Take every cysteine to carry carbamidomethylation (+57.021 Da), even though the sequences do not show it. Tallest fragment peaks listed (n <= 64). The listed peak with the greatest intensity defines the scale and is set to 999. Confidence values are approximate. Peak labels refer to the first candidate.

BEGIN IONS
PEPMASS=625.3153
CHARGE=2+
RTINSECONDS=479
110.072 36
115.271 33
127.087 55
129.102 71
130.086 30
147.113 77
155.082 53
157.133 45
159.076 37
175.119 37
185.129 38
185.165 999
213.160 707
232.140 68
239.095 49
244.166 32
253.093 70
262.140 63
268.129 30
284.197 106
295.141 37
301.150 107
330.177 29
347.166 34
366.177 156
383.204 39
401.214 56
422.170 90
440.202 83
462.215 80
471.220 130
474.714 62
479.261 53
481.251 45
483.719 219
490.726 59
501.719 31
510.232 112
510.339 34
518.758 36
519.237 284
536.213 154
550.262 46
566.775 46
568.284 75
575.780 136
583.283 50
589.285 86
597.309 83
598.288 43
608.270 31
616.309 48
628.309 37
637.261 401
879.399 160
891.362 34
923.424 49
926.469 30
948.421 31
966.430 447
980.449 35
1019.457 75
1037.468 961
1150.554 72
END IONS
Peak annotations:
y(1) +K: 147.113
y(2) +D: 262.140
y(3) +C: 422.170
y(4) +N: 536.213
y(5) +T: 637.261
y(6) +K[GG]: 879.399
y(6)++: 440.202
y(7) +S: 966.430
y(7)++: 483.719
y(8) +A: 1037.468
y(8)++: 519.237
y(9) +L: 1150.554
y(9)++: 575.780
b(2) +VL: 213.160
b(3) +A: 284.197
y(1)-H2O: 129.102
y(1)-NH3: 130.086
y(7)-H2O: 948.421
y(7)-H2O++: 474.714
y(8)-H2O: 1019.457
y(8)-H2O++: 510.232
y(9)-H2O++: 566.775
a(2): 185.165
precursor-H2O++: 616.309
int. LA-CO: 157.133
int. AS: 159.076
int. LA: 185.129
int. SK[GG]: 330.177
int. ASK[GG]-H2O: 383.204
int. ASK[GG]: 401.214
Proposed peptide: VLASK[GG]TNCDK
Confidence: firm
Close rivals: none in contention
Modified residues: a diglycine remnant of ubiquitin on K5
Calculated mass: 1248.6132 Da
Mass error: +2.2 ppm
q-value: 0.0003
Organism: Phaffia rhodozyma
Observed mass: 1248.616 Da
Order taken from the database: none

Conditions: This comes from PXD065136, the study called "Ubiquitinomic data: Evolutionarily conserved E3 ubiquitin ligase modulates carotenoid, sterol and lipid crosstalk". Sample species: Phaffia rhodozyma. Conditions of this sample: strain: CBS 6938; material: cells; time: 12 h culture; extract: K-ε-GG ubiquitin remnant peptide enrichment. Cleaved with trypsin. Peptides were fragmented with HCD and the spectra were recorded on Q Exactive HF-X.